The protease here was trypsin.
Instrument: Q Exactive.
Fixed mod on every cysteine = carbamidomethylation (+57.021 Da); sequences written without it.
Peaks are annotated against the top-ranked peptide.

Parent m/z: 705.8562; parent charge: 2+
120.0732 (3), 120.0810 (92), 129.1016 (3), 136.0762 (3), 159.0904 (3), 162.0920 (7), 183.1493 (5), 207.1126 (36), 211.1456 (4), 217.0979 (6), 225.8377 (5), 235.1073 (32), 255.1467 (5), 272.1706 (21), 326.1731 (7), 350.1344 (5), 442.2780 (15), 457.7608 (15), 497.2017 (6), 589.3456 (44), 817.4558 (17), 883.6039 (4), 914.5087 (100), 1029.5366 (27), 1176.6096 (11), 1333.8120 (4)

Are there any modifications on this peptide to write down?
No, none to report.

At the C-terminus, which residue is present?
The residue is arginine (R).

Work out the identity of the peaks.
272.1706,y2
442.2780,y4
589.3456,y5
817.4558,y7
914.5087,y8
457.7608,y8²⁺
1029.5366,y9
1176.6096,y10
235.1073,b2
497.2017,b4
255.1467,y2-NH3
217.0979,b2-H2O
207.1126,a2
183.1493,int. PL-CO
211.1456,int. PL
326.1731,int. DPL
350.1344,int. SFD
120.0810,F immonium

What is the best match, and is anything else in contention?
  FSFDPLDFGIPR (confidence 0.99)

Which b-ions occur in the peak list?
b2 and b4.

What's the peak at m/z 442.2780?
The peak at m/z 442.2780 comes from y4, that is, the last 4 residues (GIPR), charge 1+.

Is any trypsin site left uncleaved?
Missed sites: 0.

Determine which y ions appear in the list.
y2, y4, y5, y7, y8, y9 and y10.